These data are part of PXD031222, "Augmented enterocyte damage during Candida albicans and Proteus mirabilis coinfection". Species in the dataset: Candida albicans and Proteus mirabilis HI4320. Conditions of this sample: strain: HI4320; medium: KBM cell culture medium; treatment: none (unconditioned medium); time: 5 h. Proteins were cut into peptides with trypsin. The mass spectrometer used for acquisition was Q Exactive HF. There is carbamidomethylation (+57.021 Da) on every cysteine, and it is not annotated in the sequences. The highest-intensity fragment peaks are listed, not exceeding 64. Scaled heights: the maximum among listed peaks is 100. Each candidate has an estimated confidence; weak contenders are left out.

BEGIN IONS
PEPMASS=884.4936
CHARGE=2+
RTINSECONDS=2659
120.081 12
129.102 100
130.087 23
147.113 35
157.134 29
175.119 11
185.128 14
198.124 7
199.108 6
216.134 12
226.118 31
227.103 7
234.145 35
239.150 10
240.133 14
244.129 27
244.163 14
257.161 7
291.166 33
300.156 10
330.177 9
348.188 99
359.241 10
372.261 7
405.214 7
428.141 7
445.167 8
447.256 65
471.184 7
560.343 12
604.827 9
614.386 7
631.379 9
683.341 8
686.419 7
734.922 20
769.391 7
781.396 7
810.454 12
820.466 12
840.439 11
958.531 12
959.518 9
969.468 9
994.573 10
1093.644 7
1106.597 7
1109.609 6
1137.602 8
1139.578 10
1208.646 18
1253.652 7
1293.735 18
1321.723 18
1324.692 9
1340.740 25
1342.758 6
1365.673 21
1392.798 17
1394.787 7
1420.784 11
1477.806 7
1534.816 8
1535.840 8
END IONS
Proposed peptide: ALDKPERPMVAIVGGSK (99%)
Mods: none
Chemical formula: C77H134N22O23S
Precursor mass error: +0.8 ppm
Intensity explained: 69%
Cleavages seen: 11 of 16
Protein's organism: Proteus mirabilis
Order taken from the database: A1-L2, P5-R7, P8-V10
Peak labels: 129.102 [y1-18] | 130.087 [y1-17] | 147.113 [y1] | 157.134 [a2] | 185.128 [b2] | 199.108 [internal PE-28] | 216.134 [y2-18] | 227.103 [internal PE] | 234.145 [y2] | 244.129 [internal DK] | 291.166 [y3] | 300.156 [b3] | 330.177 [y4-18] | 348.188 [y4] | 447.256 [y5] | 560.343 [y6] | 604.827 [b11(2+)] | 631.379 [y7] | 734.922 [y14(2+)] | 810.454 [b7] | 958.531 [y10] | 1109.609 [a10] | 1137.602 [b10] | 1208.646 [b11] | 1293.735 [a12] | 1321.723 [b12] | 1340.740 [y13] | 1392.798 [a13] | 1420.784 [b13] | 1477.806 [b14] | 1534.816 [b15]
Likely also present: KEFPEGIEAHGTDALR (2+, m/z 885.44): 175.119 [y1] | 359.241 [y3] | 405.214 [b3] | 769.391 [y7] | 969.468 [y9] | 1139.578 [y11] | 1365.673 [y13]